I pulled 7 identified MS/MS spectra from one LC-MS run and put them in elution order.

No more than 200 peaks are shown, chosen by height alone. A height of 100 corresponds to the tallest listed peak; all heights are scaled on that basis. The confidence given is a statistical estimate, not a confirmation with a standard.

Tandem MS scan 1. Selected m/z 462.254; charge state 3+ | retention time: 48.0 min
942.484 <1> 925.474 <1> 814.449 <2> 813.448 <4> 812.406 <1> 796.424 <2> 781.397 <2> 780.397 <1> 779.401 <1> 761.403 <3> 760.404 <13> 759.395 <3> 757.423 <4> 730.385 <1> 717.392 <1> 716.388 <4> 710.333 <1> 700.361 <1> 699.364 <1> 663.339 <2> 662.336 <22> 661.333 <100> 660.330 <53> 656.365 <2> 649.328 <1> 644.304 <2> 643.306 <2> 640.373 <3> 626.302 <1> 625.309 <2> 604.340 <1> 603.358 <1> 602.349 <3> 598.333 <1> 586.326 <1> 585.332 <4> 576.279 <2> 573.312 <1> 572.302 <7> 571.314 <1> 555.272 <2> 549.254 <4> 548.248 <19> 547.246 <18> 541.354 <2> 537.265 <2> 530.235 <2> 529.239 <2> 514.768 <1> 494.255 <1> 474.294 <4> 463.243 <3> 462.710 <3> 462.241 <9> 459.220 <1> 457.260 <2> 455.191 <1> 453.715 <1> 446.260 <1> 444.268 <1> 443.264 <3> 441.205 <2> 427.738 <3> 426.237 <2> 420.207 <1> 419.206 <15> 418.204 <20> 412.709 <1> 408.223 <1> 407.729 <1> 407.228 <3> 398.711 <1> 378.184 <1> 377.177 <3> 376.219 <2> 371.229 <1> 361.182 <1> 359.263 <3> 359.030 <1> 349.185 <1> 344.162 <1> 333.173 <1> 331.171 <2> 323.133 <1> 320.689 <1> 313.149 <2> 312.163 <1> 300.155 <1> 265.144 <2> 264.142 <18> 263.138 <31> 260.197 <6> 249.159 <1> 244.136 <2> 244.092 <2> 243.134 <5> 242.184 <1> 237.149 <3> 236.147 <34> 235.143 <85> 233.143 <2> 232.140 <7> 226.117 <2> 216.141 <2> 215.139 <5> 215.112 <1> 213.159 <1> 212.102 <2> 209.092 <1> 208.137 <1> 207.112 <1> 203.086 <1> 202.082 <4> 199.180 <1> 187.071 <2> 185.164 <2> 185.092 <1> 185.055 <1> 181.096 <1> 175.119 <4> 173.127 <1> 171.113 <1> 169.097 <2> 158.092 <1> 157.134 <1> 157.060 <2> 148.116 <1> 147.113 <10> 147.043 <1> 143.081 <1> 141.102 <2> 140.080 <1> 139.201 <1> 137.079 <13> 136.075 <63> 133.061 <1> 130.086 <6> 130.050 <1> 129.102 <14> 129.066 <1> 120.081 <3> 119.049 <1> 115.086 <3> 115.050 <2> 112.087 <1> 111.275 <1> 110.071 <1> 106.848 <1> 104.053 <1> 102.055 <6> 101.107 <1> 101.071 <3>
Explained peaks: 147.113 y1 +K | 260.197 y2 +L | 359.263 y3 +V | 474.294 y4 +D | 602.349 y5 +Q | 716.388 y6 +N | 813.448 y7 +P | 407.228 y7++ | 942.484 y8 +E | 202.082 b2 +SN | 443.264 b4 +KL | 572.302 b5 +E | 129.102 y1-H2O | 130.086 y1-NH3 | 242.184 y2-H2O | 457.260 y4-NH3 | 585.332 y5-NH3 | 699.364 y6-NH3 | 796.424 y7-NH3 | 398.711 y7-NH3++ | 925.474 y8-NH3 | 185.055 b2-NH3 | 312.163 b3-H2O | 313.149 b3-NH3 | 426.237 b4-NH3 | 555.272 b5-NH3 | 101.071 Q immonium | 101.107 K immonium | 102.055 E immonium | 148.116 y1 iso1 | 203.086 b2 iso1 | 407.729 y7++ iso1 | 444.268 b4 iso1 | 603.358 y5 iso1 | 700.361 y6-NH3 iso1 | 717.392 y6 iso1 | 814.449 y7 iso1
Proposed peptide: SNKLEPNQDVLK
Conf.: 90%
Close rivals: n/a
Matched intensity: 14%
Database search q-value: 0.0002
Further peaks fit a co-eluting peptide: YVLEGEGR [z=2] - 175.119 y1 | 232.140 y2 | 263.138 b2 | 361.182 y3 | 418.204 y4 | 547.246 y5 | 660.330 y6 | 759.395 y7

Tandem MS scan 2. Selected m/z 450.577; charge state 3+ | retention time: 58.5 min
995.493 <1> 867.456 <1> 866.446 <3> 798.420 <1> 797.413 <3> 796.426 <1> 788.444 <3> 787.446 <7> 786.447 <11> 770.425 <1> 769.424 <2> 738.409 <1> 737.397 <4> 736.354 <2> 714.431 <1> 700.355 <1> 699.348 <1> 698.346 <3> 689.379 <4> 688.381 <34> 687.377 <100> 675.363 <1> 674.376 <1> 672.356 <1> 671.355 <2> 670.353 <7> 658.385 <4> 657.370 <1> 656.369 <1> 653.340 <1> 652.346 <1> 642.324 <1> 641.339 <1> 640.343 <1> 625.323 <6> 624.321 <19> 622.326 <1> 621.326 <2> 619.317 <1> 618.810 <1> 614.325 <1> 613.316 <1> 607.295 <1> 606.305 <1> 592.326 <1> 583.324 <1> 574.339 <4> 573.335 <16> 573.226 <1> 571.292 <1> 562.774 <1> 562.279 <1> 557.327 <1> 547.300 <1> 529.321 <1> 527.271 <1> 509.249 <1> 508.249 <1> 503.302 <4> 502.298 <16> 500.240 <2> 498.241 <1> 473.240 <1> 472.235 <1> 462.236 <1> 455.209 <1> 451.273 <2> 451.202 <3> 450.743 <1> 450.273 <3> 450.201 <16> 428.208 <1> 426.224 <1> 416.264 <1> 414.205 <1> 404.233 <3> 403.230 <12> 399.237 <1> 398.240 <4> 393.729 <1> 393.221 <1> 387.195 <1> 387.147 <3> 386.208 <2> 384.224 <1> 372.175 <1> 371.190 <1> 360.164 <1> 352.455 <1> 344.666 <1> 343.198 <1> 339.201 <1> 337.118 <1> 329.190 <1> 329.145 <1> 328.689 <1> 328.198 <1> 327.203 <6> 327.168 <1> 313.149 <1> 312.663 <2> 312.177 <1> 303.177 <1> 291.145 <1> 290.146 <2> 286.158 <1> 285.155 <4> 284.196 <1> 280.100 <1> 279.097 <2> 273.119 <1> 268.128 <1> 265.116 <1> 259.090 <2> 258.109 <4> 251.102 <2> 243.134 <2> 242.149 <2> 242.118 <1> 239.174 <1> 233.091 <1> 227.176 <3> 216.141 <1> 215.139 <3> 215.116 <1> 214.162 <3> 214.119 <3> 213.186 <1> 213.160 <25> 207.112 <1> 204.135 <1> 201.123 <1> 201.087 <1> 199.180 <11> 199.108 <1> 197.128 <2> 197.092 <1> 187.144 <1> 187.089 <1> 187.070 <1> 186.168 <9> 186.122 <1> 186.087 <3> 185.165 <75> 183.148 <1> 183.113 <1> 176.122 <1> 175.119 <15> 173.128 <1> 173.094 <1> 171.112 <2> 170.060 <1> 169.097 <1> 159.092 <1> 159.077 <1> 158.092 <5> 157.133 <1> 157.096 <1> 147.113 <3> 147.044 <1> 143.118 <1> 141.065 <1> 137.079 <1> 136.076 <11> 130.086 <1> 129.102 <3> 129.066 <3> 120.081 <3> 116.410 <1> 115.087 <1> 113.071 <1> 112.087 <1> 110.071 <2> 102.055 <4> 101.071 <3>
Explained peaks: 175.119 y1 +R | 312.177 y2 +H | 426.224 y3 +N | 527.271 y4 +T | 624.321 y5 +P | 312.663 y5++ | 737.397 y6 +L | 866.446 y7 +E | 995.493 y8 +E | 562.279 y10++ +GA | 227.176 b2 +IL | 284.196 b3 +G | 613.316 b6 +AEE | 158.092 y1-NH3 | 606.305 y5-H2O | 607.295 y5-NH3 | 199.180 a2 | 675.363 prec++ | 102.055 E immonium | 110.071 H immonium | 112.087 R-NH3 immonium | 176.122 y1 iso1 | 614.325 b6 iso1 | 625.323 y5 iso1 | 867.456 y7 iso1
Proposed peptide: ILGAEELPTNHR
Conf.: 90%
Close rivals: n/a
Matched intensity: 14%
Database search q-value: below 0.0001
Taxon: Rhizobium johnstonii

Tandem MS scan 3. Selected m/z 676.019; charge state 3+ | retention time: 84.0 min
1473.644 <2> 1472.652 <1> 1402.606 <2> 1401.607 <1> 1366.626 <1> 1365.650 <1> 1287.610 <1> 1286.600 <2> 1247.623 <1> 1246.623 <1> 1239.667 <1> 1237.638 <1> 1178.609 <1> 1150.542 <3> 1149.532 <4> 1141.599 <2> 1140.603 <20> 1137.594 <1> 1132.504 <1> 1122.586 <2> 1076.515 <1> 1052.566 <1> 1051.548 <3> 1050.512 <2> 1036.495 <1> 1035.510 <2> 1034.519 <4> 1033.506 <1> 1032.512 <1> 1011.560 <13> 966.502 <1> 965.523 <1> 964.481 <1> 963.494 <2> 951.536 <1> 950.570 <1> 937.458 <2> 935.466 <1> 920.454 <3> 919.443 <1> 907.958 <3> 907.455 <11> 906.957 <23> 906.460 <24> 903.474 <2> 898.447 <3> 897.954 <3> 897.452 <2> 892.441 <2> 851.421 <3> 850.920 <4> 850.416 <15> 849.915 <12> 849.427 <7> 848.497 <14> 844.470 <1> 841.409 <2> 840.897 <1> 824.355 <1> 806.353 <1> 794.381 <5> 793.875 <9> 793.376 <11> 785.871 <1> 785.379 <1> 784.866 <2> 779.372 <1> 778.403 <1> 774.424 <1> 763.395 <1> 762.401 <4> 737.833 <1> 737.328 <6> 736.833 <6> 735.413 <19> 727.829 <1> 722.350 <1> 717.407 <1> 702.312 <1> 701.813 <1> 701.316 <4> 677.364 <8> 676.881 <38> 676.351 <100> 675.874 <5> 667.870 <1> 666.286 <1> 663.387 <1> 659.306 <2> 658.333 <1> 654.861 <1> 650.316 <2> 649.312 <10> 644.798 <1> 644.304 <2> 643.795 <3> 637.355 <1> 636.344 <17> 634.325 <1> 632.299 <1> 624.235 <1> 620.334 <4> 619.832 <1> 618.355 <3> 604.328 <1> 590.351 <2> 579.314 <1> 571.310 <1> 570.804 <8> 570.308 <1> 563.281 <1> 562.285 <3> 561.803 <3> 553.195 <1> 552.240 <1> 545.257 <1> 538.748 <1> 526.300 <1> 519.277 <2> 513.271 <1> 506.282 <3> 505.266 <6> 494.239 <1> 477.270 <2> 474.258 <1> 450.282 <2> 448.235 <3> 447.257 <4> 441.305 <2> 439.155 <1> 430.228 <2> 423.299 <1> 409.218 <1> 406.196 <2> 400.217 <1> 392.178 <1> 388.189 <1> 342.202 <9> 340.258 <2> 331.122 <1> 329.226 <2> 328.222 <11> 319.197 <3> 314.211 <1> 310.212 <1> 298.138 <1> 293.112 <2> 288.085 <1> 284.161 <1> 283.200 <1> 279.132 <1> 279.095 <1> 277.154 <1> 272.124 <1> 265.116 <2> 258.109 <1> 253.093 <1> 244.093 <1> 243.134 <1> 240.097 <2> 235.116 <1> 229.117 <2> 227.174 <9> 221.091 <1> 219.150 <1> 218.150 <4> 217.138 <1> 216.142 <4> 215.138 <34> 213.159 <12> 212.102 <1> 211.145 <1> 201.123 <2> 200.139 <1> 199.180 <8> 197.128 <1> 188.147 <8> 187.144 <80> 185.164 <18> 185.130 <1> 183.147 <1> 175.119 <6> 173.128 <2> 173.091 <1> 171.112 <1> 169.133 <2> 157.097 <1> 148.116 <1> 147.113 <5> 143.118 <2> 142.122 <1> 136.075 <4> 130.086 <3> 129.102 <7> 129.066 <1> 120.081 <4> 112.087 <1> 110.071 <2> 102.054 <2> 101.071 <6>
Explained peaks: 147.113 y1 +K | 218.150 y2 +A | 319.197 y3 +T | 447.257 y4 +Q | 562.285 y5 +D | 649.312 y6 +S | 762.401 y7 +L | 849.427 y8 +S | 920.454 y9 +A | 1034.519 y10 +N | 1149.532 y11 +D | 1286.600 y12 +H | 643.795 y12++ | 1401.607 y13 +D | 701.316 y13++ | 1472.652 y14 +A | 736.833 y14++ | 793.376 y15++ +L | 849.915 y16++ +L | 906.460 y17++ +L | 215.138 b2 +TI | 328.222 b3 +L | 441.305 b4 +L | 129.102 y1-H2O | 130.086 y1-NH3 | 200.139 y2-H2O | 201.123 y2-NH3 | 430.228 y4-NH3 | 545.257 y5-NH3 | 632.299 y6-NH3 | 1132.504 y11-NH3 | 727.829 y14-H2O++ | 784.866 y15-NH3++ | 840.897 y16-H2O++ | 841.409 y16-NH3++ | 897.452 y17-H2O++ | 197.128 b2-H2O | 310.212 b3-H2O | 423.299 b4-H2O | 1246.623 b12-H2O | 187.144 a2 | 173.091 internal TA | 199.180 internal IL-CO | 227.174 internal IL | 244.093 internal DQ | 253.093 internal DH | 331.122 internal SDQ | 340.258 internal ILL | 439.155 internal ADHD | 101.071 Q immonium | 110.071 H immonium | 148.116 y1 iso1 | 188.147 a2 iso1 | 216.142 b2 iso1 | 329.226 b3 iso1 | 650.316 y6 iso1 | 701.813 y13++ iso1 | 702.312 y13++ iso2 | 737.328 y14++ iso1 | 737.833 y14++ iso2 | 793.875 y15++ iso1 | 794.381 y15++ iso2 | 850.416 y16++ iso1 | 850.920 y16++ iso2 | 851.421 y16++ iso3 | 897.954 y17-H2O++ iso1 | 906.957 y17++ iso1 | 907.455 y17++ iso2 | 907.958 y17++ iso3 | 1150.542 y11 iso1 | 1247.623 b12-H2O iso1 | 1287.610 y12 iso1 | 1402.606 y13 iso1 | 1473.644 y14 iso1
Proposed peptide: TILLLADHDNASLSDQTAK
Conf.: 99%
Close rivals: n/a
Matched intensity: 48%
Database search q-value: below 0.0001
Further peaks fit a co-eluting peptide: LVEYLVGEFKR [z=2] - 175.119 y1 | 213.159 b2 | 342.202 b3 | 450.282 y3 | 505.266 b4 | 636.344 y5 | 735.413 y6 | 848.497 y7 | 903.474 b8 | 1011.560 y8 | 1140.603 y9 | 1239.667 y10

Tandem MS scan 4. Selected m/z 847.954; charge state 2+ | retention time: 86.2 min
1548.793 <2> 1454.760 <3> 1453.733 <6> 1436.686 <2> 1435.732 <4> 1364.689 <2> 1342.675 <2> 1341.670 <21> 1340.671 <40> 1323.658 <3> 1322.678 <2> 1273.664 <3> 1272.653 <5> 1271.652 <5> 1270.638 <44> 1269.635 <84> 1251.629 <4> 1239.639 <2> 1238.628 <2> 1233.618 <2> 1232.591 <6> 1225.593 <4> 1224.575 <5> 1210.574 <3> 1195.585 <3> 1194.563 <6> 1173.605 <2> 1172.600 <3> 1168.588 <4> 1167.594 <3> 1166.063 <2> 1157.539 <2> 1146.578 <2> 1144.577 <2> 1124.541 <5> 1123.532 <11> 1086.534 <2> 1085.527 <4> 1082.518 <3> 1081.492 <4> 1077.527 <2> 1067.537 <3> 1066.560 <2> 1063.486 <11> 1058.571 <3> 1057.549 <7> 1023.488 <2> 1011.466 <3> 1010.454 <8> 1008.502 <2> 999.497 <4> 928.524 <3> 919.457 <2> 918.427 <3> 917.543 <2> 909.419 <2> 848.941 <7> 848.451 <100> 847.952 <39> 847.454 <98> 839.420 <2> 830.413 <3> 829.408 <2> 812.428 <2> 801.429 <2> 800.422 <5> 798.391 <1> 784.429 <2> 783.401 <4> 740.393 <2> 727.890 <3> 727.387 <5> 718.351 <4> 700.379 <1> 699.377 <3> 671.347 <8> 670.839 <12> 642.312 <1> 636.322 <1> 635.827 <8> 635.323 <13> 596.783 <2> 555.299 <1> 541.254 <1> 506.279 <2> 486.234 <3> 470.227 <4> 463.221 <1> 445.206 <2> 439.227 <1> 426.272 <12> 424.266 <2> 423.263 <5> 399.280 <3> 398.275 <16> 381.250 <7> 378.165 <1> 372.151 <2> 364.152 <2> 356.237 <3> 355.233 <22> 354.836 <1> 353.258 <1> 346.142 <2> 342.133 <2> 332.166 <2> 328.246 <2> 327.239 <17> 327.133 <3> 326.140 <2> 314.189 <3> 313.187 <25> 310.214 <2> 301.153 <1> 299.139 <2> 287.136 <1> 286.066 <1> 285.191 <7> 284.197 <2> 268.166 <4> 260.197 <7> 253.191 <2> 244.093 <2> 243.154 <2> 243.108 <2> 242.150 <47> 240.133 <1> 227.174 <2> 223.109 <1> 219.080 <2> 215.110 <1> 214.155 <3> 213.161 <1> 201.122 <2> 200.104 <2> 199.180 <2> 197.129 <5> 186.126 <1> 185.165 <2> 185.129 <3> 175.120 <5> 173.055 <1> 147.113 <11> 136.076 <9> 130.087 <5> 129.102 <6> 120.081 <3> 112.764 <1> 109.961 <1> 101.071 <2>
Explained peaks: 147.113 y1 +K | 260.197 y2 +I | 423.263 y3 +Y | 699.377 y5 +FE | 800.422 y6 +T | 928.524 y7 +K | 1057.549 y8 +E | 1172.600 y9 +D | 1269.635 y10 +P | 635.323 y10++ | 1340.671 y11 +A | 670.839 y11++ | 1453.733 y12 +I | 727.387 y12++ | 812.428 y14++ +GL | 242.150 b3 +AGL | 355.233 b4 +I | 426.272 b5 +A | 1272.653 b12 | 1435.732 b13 +Y | 718.351 b13++ | 1548.793 b14 +I | 129.102 y1-H2O | 130.087 y1-NH3 | 783.401 y6-NH3 | 1251.629 y10-H2O | 1322.678 y11-H2O | 1323.658 y11-NH3 | 101.071 a2 | 214.155 a3 | 327.239 a4 | 398.275 a5 | 847.952 prec++ | 185.129 internal IA | 199.180 internal LI-CO | 227.174 internal LI | 284.197 internal GLI | 378.165 internal TFE | 470.227 internal PDEK | 120.081 F immonium | 136.076 Y immonium | 243.154 b3 iso1 | 356.237 b4 iso1 | 399.280 a5 iso1 | 424.266 y3 iso1 | 635.827 y10++ iso1 | 636.322 y10++ iso2 | 700.379 y5 iso1 | 727.890 y12++ iso1 | 801.429 y6 iso1 | 1173.605 y9 iso1 | 1270.638 y10 iso1 | 1271.652 y10 iso2 | 1273.664 b12 iso1 | 1341.670 y11 iso1 | 1342.675 y11 iso2
Proposed peptide: AGLIAPDEKTFEYIK
Conf.: 99%
Close rivals: n/a
Matched intensity: 53%
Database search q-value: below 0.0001

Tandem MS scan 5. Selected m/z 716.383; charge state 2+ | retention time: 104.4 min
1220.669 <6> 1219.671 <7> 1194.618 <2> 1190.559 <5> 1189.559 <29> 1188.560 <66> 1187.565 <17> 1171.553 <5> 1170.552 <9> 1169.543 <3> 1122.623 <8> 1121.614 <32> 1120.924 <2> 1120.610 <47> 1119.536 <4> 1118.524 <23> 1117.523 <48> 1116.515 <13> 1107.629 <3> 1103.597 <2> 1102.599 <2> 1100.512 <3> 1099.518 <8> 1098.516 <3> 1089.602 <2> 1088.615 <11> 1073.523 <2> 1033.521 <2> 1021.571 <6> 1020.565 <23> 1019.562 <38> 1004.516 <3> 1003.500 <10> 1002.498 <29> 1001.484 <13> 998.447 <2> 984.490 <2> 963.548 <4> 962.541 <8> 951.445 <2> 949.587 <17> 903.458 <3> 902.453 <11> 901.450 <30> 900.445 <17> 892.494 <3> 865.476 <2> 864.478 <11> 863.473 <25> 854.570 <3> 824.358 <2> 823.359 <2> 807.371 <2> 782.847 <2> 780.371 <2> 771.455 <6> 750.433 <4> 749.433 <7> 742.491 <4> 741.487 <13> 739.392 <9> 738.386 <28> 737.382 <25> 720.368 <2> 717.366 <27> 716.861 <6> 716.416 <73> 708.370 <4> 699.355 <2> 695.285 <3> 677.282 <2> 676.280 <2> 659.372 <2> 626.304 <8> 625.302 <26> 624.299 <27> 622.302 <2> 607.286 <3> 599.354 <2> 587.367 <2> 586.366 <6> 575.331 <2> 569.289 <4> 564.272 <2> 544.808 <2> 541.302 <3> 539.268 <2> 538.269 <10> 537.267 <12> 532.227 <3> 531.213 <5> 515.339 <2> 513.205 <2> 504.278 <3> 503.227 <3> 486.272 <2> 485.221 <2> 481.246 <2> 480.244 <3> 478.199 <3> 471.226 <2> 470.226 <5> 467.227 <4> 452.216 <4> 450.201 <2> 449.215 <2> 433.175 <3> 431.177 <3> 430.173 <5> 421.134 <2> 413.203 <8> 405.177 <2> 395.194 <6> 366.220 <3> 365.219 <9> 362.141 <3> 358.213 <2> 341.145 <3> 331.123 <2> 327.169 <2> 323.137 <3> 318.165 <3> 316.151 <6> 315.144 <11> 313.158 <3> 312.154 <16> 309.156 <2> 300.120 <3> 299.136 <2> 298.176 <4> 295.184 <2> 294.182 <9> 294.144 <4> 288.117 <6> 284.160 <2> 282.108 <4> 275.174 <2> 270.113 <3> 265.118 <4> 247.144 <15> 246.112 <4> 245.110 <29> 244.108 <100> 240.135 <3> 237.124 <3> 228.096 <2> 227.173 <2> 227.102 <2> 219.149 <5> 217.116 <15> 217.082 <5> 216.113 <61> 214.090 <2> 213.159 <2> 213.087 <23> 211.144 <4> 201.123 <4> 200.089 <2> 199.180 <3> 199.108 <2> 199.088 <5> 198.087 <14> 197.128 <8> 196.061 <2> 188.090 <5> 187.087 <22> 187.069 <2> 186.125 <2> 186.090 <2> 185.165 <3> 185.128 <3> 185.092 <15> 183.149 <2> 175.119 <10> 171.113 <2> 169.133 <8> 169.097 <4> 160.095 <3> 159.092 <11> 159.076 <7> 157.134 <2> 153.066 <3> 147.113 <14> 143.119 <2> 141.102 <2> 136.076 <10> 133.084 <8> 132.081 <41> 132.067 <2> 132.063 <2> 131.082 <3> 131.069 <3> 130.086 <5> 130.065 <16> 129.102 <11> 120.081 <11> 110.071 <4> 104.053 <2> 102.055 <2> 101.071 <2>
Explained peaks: 175.119 y1 +R | 586.366 y5 | 749.433 y6 +Y | 863.473 y7 +N | 962.541 y8 +V | 1019.562 y9 +G | 1120.610 y10 +T | 1219.671 y11 +V | 213.087 b2 +DP | 312.154 b3 +V | 413.203 b4 +T | 470.226 b5 +G | 569.289 b6 +V | 1102.599 y10-H2O | 294.144 b3-H2O | 395.194 b4-H2O | 452.216 b5-H2O | 185.092 a2 | 284.160 a3 | 298.176 internal PVT | 136.076 Y immonium | 214.090 b2 iso1 | 313.158 b3 iso1 | 471.226 b5 iso1 | 587.367 y5 iso1 | 750.433 y6 iso1 | 864.478 y7 iso1 | 865.476 y7 iso2 | 963.548 y8 iso1 | 1020.565 y9 iso1 | 1021.571 y9 iso2 | 1103.597 y10-H2O iso1 | 1121.614 y10 iso1 | 1122.623 y10 iso2 | 1220.669 y11 iso1
Proposed peptide: DPVTGVNYANLLR
Conf.: 99%
Close rivals: n/a
Matched intensity: 21%
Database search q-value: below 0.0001
Further peaks fit a co-eluting peptide: GWADTYLSGDAFK [z=2] - 147.113 y1 | 244.108 b2 | 294.182 y2 | 315.144 b3 | 365.219 y3 | 430.173 b4 | 480.244 y4 | 537.267 y5 | 624.299 y6 | 737.382 y7 | 807.371 b7 | 900.445 y8 | 1116.515 y10 | 1187.565 y11

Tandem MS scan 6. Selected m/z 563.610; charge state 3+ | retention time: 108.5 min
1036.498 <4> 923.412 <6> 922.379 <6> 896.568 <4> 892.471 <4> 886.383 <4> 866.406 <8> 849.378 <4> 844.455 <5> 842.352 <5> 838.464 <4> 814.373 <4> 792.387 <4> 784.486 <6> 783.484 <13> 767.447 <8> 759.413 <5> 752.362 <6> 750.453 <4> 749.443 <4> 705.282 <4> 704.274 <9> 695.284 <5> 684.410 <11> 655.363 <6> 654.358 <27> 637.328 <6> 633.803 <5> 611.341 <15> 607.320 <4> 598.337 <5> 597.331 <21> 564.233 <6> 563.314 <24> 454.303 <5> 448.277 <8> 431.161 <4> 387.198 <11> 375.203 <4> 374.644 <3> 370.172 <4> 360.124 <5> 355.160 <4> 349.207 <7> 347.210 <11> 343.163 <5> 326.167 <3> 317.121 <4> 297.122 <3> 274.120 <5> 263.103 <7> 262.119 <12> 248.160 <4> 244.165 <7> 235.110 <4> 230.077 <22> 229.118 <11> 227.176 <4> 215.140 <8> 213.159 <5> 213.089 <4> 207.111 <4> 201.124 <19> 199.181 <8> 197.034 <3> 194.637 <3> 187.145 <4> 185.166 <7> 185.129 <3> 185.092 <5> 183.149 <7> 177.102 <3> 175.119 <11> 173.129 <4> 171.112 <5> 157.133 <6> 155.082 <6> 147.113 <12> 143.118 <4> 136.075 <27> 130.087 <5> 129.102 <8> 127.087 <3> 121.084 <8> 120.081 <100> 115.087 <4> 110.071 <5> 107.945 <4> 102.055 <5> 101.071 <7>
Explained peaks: 175.119 y1 +R | 387.198 y3 +PD | 597.331 y5 +PL | 654.358 y6 +G | 767.447 y7 +I | 838.464 y8 +A | 274.120 b2 +LC[Carbamidomethyl] | 704.274 b6 | 922.379 b8 +FA | 370.172 y3-NH3 | 637.328 y6-NH3 | 749.443 y7-H2O | 360.124 internal PDM[Oxidation] | 431.161 internal PDM[Oxidation]A | 120.081 F immonium | 121.084 F immonium iso1 | 598.337 y5 iso1 | 655.363 y6 iso1 | 705.282 b6 iso1
Proposed peptide: LC[Carbamidomethyl]PDM[Oxidation]AFAIGPLPDR
Conf.: 99%
Close rivals: n/a
Matched intensity: 34%
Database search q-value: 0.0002

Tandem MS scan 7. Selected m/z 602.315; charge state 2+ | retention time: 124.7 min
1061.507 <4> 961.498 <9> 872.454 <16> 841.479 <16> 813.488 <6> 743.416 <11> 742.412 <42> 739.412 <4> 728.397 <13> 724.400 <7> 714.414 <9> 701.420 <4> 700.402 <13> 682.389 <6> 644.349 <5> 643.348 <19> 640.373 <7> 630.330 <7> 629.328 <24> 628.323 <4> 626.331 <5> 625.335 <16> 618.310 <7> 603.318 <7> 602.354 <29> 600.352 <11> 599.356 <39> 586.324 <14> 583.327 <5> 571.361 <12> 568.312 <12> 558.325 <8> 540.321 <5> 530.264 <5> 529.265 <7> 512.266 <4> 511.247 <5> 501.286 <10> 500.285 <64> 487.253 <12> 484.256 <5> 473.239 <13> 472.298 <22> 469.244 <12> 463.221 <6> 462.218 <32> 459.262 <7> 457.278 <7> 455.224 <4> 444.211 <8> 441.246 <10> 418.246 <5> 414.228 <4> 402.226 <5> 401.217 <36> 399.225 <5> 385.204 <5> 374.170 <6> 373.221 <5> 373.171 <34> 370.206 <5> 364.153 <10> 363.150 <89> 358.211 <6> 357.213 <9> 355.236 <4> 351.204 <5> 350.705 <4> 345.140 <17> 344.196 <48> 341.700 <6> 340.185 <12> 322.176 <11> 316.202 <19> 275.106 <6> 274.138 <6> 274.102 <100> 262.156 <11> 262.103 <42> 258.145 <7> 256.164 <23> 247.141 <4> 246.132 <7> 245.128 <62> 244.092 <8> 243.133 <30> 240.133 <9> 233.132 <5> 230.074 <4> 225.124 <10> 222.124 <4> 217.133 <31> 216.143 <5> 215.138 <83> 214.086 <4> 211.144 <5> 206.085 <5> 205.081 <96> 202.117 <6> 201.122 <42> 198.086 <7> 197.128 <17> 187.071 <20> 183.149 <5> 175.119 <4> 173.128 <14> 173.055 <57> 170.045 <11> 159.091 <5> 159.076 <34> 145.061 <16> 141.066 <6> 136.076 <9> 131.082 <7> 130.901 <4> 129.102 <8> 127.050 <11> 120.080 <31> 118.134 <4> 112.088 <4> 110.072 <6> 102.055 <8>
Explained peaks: 205.081 y2 +DA | 262.103 y3 +G | 363.150 y4 +T | 462.218 y5 +V | 618.310 y7 +GV | 961.498 y10 +PFV | 243.133 b2 +EL | 340.185 b3 +P | 487.253 b4 +F | 586.324 b5 +V | 643.348 b6 +G | 742.412 b7 +V | 841.479 b8 +V | 187.071 y2-H2O | 244.092 y3-H2O | 345.140 y4-H2O | 444.211 y5-H2O | 225.124 b2-H2O | 322.176 b3-H2O | 469.244 b4-H2O | 568.312 b5-H2O | 625.335 b6-H2O | 724.400 b7-H2O | 102.055 a1 | 215.138 a2 | 459.262 a4 | 558.325 a5 | 714.414 a7 | 813.488 a8 | 240.133 internal VTG-H2O | 256.164 internal VGV | 258.145 internal VTG | 274.102 internal TGD | 344.196 internal PFV | 355.236 internal VGVV | 357.213 internal GVVT | 358.211 internal LPF | 373.171 internal VTGD | 401.217 internal PFVG | 457.278 internal LPFV | 500.285 internal PFVGV | 599.356 internal PFVGVV | 120.080 F immonium | 206.085 y2 iso1 | 216.143 a2 iso1 | 275.106 internal TGD iso1 | 364.153 y4 iso1 | 463.221 y5 iso1 | 501.286 internal PFVGV iso1 | 644.349 b6 iso1 | 743.416 b7 iso1
Proposed peptide: ELPFVGVVTGDA
Conf.: 99%
Close rivals: n/a
Matched intensity: 60%
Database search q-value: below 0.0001

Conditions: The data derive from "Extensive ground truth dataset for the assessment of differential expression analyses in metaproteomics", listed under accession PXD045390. The digesting enzyme was trypsin. Mass spectrometer: Orbitrap Exploris 480. Fragmentation method: HCD.